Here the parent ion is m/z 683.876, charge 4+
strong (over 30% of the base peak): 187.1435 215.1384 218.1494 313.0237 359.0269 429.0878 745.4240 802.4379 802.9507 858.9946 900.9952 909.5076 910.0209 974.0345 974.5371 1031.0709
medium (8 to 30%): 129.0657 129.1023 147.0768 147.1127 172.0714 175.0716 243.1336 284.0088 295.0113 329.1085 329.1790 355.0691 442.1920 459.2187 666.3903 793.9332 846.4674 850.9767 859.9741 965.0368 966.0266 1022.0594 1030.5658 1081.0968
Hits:
  SSGNLLTIETLNGTMILKRTELEAK [99%]
Modifications: none | Formula: C117H206N32O40S | Calculated mass: 2731.4790 Da | Source protein: Cytohesin-interacting protein (CYTIP, O60759) | Order taken from the database: G3-L5, G13-T14, M15-K18, T20-E23
Peak labels:
974.5371: y17^2+ 13C
187.1435: int. LT-CO
974.0345: y17^2+
802.4379: y14^2+
909.5076: y16^2+
215.1384: int. LT
745.4240: y13^2+
218.1494: y2
1031.0709: y18^2+ 13C
858.9946: y15^2+
900.9952: y16-NH3^2+
442.1920: b5-NH3
1081.0968: y19^2+
147.0768: a2
129.1023: y1-H2O
175.0716: b2
846.4674: y7
793.9332: y14-NH3^2+
1030.5658: y18^2+
965.0368: y17-H2O^2+
459.2187: b5
172.0714: int. GN
147.1127: y1
666.3903: y11^2+
329.1085: b4-NH3
1022.0594: b19^2+
243.1336: int. IE
329.1790: y3-H2O

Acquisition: Organism of origin: Homo sapiens. Protein digestion was performed with trypsin. Fragmentation technique: HCD.